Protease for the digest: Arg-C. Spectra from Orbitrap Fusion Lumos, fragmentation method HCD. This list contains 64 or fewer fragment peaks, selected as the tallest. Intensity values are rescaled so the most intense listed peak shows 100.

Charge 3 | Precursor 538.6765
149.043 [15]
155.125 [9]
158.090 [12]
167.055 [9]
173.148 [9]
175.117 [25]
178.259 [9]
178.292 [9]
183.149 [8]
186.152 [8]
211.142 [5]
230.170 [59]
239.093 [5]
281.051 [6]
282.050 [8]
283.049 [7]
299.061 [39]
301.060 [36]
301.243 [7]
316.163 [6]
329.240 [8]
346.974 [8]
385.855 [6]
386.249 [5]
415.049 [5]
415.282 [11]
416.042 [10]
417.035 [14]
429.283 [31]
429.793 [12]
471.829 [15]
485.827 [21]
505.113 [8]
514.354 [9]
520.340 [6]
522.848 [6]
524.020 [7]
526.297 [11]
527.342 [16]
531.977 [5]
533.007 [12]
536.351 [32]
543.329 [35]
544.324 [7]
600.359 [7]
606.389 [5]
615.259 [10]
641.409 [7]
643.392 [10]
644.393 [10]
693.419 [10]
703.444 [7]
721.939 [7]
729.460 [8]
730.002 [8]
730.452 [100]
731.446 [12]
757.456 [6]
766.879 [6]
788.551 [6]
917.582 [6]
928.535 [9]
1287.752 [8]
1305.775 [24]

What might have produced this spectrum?
[+229.1629]-VK[+229.1629]GNLTPLTGR
Chance of being right: 0.99

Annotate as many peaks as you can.
158.090: y1-NH3
175.117: y1
230.170: tag ion
301.243: a1
316.163: y3-NH3
329.240: b1
429.283: b4^2
485.827: b5^2
526.297: y5-NH3
527.342: b6-H2O^2
533.007: precursor-NH3^3
536.351: b6^2
543.329: y5
641.409: b8^2
643.392: y10^2
757.456: y7
928.535: y9

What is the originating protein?
Surfeit locus protein 6 (SURF6, O75683, Homo sapiens), residues 224 to 234; the same sequence is also encoded elsewhere (other genes: 2).

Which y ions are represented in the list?
y1, y5, y7, y9 and y10.